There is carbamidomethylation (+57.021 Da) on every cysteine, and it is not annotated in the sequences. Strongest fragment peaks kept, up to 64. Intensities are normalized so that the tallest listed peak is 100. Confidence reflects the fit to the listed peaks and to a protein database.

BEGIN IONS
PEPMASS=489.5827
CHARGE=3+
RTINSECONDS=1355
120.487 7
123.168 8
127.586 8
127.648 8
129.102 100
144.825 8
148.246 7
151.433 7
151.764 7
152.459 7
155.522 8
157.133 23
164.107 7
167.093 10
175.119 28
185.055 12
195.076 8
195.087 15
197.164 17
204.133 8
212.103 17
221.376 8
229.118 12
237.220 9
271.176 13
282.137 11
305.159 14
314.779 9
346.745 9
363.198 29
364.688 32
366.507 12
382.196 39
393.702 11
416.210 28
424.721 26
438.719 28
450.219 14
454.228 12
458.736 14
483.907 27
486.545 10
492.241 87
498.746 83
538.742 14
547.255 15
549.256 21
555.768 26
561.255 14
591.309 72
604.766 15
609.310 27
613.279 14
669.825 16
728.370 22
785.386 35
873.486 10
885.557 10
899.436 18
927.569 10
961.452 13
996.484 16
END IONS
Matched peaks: 175.119 y1; 363.198 y3; 492.241 y4; 591.309 y5; 728.370 y6; 364.688 y6^2+; 785.386 y7; 899.436 y8; 450.219 y8^2+; 996.484 y9; 498.746 y9^2+; 555.768 y10^2+; 613.279 y11^2+; 669.825 y12^2+; 438.719 b8^2+; 547.255 y10-NH3^2+; 604.766 y11-NH3^2+; 454.228 b4-NH3; 483.907 p-NH3^3+; 167.093 internal GH-CO; 195.087 internal GH; 212.103 internal NP; 229.118 internal LD
Potential peptides:
1) KLDNPNGHVETSR - 99%
Calculated monoisotopic mass: 1465.7274 Da; Mass error: -0.7 ppm; Backbone bonds with an ion: 11 of 12; Neutral mass: 1465.726 Da; Order not fixed by the main ion series: T11-S12

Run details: enzyme=trypsin. What were the spectra measured on? Orbitrap Fusion.